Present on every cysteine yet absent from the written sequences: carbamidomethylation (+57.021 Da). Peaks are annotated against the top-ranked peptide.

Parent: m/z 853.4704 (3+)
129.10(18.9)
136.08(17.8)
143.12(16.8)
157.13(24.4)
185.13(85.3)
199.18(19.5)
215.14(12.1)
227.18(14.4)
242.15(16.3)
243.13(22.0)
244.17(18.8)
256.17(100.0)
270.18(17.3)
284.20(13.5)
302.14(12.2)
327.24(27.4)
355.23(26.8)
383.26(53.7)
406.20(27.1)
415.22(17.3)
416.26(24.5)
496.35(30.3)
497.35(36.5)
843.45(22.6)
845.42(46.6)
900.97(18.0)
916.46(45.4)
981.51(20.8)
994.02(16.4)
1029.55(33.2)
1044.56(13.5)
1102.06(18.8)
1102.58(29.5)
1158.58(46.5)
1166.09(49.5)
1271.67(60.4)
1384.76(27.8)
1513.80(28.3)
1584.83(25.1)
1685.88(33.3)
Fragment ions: [(129.10, "y1-H2O"), (136.08, "imm(Y)"), (157.13, "a2"), (185.13, "b2"), (199.18, "internal IL-CO"), (215.14, "internal LT"), (227.18, "internal IL"), (242.15, "internal AAV"), (243.13, "internal LE"), (256.17, "b3"), (284.20, "internal AVL"), (302.14, "internal TAE"), (327.24, "a4"), (355.23, "b4"), (406.20, "internal LEY"), (415.22, "internal LTAE"), (843.45, "y16++"), (845.42, "y8"), (916.46, "y9"), (981.51, "y18++"), (1029.55, "y10"), (1102.58, "y20++"), (1158.58, "y11"), (1271.67, "y12"), (1384.76, "y13"), (1513.80, "y14"), (1584.83, "y15"), (1685.88, "y16")]
Peptide call: LAAVLEYLTAEILELAGNAARDNK (0.99)
PTMs: none
Theoretical neutral mass: 2557.3752 Da
Error: +5.5 ppm
Explained intensity: 74%
Neutral mass: 2557.389 Da
Residues whose order the peaks leave open: L1-A2, L5-E6, Y7-L8, G17-K24

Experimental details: Source organism: Homo sapiens. Experimental condition: clinical group: histologically normal; time: adult; material: natural killer cells; extract: basic reversed-phase peptide fractionation; method: basic reversed-phase fractionation, LTQ Orbitrap Elite; fraction: 16. Fragmentation used: HCD.